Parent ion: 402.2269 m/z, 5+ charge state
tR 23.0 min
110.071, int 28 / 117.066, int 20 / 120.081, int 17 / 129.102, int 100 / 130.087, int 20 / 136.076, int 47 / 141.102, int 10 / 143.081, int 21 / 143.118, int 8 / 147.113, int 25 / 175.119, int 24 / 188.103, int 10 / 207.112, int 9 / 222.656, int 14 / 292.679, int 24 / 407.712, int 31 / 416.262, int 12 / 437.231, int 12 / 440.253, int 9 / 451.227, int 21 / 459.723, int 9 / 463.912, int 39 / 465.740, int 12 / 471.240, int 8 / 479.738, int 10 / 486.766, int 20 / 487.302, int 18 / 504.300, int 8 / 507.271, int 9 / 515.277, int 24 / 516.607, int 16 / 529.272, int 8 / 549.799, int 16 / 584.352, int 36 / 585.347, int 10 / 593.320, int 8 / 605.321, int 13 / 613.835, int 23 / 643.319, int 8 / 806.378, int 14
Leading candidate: RAVSREDSVKPGAH(+57.02)LTVK
Reliability: 0.25
Next best: none of these (prob. 0.75)
Fragment ions:
y1-H2O	129.102
b7++	407.712
imm. H	110.071
y1	147.113
b8++	451.227
y1-NH3	130.087
b14+++	516.607
y8++	440.253
y9++	504.300

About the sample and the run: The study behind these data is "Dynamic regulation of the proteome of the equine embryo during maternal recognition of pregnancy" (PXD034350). The sample material stems from Equus caballus. Embryo samples concentrated on 10K Amicon filters, short SDS-PAGE, in-gel reduction, alkylation, LysC and trypsin digestion; nano-LC on a 50 cm C18 EasySpray column coupled to a Q Exactive HF-X, data-dependent acquisition, MaxQuant analysis. The sample: material: embryo (conceptus). Digestion enzyme: trypsin. Fragmentation method: HCD.